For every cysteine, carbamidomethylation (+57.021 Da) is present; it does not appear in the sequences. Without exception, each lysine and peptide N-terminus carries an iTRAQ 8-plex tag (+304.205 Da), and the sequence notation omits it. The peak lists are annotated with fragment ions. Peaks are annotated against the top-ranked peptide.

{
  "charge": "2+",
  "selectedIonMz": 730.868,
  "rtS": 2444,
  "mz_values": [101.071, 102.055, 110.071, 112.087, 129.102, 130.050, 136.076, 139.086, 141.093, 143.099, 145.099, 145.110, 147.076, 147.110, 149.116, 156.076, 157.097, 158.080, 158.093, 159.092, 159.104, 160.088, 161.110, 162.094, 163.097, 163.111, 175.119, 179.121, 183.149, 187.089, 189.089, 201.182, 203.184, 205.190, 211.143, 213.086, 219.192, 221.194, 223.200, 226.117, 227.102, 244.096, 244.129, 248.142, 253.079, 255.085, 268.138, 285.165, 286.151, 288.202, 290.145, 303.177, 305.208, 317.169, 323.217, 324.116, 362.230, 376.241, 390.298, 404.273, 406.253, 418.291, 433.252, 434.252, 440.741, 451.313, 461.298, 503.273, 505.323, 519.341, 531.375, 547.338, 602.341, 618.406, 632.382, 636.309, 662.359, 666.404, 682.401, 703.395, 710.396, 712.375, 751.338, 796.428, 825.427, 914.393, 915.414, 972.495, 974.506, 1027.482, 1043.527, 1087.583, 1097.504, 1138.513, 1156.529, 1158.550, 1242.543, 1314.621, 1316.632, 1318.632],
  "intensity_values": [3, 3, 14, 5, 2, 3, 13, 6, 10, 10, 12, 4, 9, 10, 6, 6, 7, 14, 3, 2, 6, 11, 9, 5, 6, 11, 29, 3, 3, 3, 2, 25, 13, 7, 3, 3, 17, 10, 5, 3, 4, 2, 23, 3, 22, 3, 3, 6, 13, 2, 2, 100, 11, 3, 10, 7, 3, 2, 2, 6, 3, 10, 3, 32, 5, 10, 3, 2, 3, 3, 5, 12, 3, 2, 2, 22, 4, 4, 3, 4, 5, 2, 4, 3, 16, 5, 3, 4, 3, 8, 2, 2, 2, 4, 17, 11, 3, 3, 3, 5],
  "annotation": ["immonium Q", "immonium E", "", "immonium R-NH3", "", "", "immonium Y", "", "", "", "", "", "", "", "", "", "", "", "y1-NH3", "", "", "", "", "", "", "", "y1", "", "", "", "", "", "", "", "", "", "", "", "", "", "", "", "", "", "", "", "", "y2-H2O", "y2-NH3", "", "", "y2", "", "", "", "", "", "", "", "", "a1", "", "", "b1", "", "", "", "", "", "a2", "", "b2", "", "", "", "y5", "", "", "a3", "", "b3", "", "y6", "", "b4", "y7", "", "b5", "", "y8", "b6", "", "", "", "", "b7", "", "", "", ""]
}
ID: ELYDFADQR
Reliability: high, 99%
Modifications: only the fixed ones | Molecular formula: C58[13C]7H97N16[15N]O21 | Monoisotopic mass: 1459.7250 Da | Explained intensity: 39% | Bonds covered: 8 of 8 | Order taken from the database: none

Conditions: Biological source: Penaeus vannamei. Proteolytic enzyme: trypsin. Instrument of acquisition: Q Exactive HF.